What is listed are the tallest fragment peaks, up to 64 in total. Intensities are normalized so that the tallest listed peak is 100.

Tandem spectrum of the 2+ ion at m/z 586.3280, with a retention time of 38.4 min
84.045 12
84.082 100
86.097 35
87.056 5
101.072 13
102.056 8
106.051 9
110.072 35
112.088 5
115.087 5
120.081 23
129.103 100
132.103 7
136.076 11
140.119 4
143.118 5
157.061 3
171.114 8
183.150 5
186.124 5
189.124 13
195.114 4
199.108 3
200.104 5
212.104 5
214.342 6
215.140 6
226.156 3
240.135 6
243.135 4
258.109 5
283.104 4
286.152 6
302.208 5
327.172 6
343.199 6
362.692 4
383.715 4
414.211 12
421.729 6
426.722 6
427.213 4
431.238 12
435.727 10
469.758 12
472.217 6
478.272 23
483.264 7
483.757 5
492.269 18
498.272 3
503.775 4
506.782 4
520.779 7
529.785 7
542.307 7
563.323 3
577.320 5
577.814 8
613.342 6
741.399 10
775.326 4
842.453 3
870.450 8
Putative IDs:
1. REQKAQELGL - confident, 99%
Elemental formula: C49H86N16O17
Monoisotopic mass: 1170.6357 Da
Precursor mass error: +4.9 ppm
Explained intensity: 48%
Bonds covered: 8 of 9
Source protein: Ras GTPase-activating-like protein IQGAP3 (IQGAP3, Q86VI3)
Taxon: Homo sapiens
Neutral mass: 1170.641 Da
Peaks accounted for: 84.045 imm E-H2O, 84.082 imm K-NH3, 86.097 imm L/I, 101.072 imm Q, 102.056 imm E, 112.088 imm R-NH3, 132.103 y1, 171.114 y2-H2O, 189.124 y2, 286.152 b2, 302.208 y3, 362.692 b6-NH3++, 414.211 b3, 426.722 b7-H2O++, 427.213 b7-NH3++, 435.727 b7++, 483.264 b8-H2O++, 483.757 b8-NH3++, 492.269 b8++, 520.779 b9++, 542.307 b4, 577.320 prec-H2O++, 577.814 prec-NH3++, 613.342 b5, 741.399 b6, 842.453 a7, 870.450 b7

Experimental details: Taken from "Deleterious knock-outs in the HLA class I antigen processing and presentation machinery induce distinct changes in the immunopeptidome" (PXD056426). The sample is from Homo sapiens. The sample: strain: HAP1; material: cultured cells; extract: HLA class I immunopeptides (W6/32 immunoprecipitation). Measurement was carried out with no protease digestion. Instrument = Q Exactive HF; fragmentation = HCD.